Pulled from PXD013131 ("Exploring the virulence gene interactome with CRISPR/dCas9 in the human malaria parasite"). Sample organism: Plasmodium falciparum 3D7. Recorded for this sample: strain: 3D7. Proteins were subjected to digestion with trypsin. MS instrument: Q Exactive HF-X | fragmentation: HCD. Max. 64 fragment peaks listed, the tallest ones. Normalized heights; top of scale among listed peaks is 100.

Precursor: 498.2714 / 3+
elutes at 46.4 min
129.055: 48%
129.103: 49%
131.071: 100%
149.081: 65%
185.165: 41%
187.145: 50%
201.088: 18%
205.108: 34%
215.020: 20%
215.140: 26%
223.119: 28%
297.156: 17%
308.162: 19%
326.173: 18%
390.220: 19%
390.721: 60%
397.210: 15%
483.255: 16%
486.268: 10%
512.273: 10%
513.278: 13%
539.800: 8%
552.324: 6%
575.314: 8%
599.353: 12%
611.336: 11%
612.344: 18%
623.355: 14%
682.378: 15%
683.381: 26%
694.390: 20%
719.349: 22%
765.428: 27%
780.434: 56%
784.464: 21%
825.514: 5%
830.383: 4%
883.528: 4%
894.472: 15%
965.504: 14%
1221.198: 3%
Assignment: ETLALAEAAANKYK, probability 0.99
PTMs: none
Molecular formula: C66H109N17O22
Monoisotopic mass: 1491.7933 Da
Intensity explained: 23%
Bonds covered: 9 of 13
Source protein: Heat shock protein 101 (PF3D7_1116800, Q8IIJ8)
Order not shown by the fragments: T2-L3, N11-K14
Peak identities: 552.324 y4, 623.355 y5, 694.390 y6, 765.428 y7, 894.472 y8, 965.504 y9, 483.255 y9(2+), 539.800 y10(2+), 575.314 y11(2+), 682.378 y13(2+), 129.103 y1-18, 326.173 b3-18, 397.210 b4-18